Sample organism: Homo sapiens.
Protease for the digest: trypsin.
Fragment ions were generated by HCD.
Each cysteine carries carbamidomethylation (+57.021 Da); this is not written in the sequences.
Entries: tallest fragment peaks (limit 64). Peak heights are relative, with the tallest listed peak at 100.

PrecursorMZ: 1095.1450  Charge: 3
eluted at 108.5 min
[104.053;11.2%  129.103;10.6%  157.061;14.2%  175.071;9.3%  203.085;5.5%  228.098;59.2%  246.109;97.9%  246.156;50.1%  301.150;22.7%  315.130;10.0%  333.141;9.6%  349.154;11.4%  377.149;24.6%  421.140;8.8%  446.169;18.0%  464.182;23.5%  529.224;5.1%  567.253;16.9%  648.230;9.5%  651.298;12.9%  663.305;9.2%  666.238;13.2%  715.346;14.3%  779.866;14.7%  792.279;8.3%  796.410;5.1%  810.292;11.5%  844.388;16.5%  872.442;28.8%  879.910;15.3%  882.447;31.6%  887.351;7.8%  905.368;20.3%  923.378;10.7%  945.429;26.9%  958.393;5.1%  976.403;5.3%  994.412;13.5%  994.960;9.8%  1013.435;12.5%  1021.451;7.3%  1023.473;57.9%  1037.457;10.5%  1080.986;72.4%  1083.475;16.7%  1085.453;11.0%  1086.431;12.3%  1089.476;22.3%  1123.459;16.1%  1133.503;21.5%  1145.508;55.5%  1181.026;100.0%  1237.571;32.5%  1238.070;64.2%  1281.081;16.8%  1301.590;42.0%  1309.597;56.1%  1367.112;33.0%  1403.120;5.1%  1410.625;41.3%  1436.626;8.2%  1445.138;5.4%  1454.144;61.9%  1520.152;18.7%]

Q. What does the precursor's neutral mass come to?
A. Using (m/z − 1.00728) × 3, the mass is 3282.413 Da.

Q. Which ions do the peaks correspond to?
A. 246.156: y2+; 663.305: y7+; 1133.503: y11+; 567.253: y11++; 1301.590: y13+; 651.298: y13++; 715.346: y14++; 779.866: y15++; 844.388: y16++; 879.910: y17++; 945.429: y18++; 994.960: y19++; 1023.473: y20++; 1080.986: y21++; 1145.508: y22++; 1181.026: y23++; 1237.571: y24++; 1281.081: y25++; 1309.597: y26++; 1367.112: y27++; 1410.625: y28++; 1454.144: y29++; 175.071: b2+; 246.109: b3+; 377.149: b4+; 464.182: b5+; 666.238: b7+; 810.292: b9+; 923.378: b10+; 994.412: b11+; 1123.459: b12+; 1445.138: y29-H2O++; 157.061: b2-H2O+; 228.098: b3-H2O+; 446.169: b5-H2O+; 648.230: b7-H2O+; 792.279: b9-H2O+; 905.368: b10-H2O+; 976.403: b11-H2O+; 349.154: a4+; 1089.476: precursor-NH3+++; 203.085: int AM; 421.140: int MSSD; 104.053: immonium M; 1238.070: y24++ iso1

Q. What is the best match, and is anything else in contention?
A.
1) SSAMSSDGSLAEN(+0.98)GVMAEEKPAPQMNGSTGDAR, probability 99%